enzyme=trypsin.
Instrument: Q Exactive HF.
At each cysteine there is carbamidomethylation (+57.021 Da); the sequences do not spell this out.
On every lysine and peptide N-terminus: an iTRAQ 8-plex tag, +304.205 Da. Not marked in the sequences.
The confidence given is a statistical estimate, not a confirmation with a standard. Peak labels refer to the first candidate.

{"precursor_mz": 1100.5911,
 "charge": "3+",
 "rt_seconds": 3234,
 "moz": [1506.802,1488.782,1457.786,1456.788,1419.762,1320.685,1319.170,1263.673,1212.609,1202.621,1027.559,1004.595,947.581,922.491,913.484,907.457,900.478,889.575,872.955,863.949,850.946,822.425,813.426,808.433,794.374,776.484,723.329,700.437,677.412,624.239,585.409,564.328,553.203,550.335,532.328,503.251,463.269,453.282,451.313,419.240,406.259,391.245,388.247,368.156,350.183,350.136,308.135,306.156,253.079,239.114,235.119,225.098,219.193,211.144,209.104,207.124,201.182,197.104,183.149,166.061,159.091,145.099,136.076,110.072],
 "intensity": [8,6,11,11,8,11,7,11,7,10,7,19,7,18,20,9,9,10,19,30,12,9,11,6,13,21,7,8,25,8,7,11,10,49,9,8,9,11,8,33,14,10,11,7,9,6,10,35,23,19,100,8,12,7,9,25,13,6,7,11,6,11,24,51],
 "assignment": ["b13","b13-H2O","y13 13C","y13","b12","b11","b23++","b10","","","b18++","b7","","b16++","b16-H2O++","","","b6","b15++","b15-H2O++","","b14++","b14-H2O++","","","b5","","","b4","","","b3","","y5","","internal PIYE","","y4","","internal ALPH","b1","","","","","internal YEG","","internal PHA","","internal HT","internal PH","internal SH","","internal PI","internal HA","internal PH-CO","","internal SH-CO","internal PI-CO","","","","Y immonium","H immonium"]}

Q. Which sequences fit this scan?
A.
1. TTGIVLDSGDGVSHTVPIYEGYALPHAIL	99%

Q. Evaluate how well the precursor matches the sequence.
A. The m/z should be 1100.5870 in theory, so the error is +3.7 ppm.

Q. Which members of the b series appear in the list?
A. b1, b3, b4, b5, b6, b7, b10, b11, b12, b13, b14, b15, b16, b18 and b23.

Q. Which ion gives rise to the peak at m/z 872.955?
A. That peak, m/z 872.955, is b15++: the first 15 residues (TTGIVLDSGDGVSHT), charge 2+.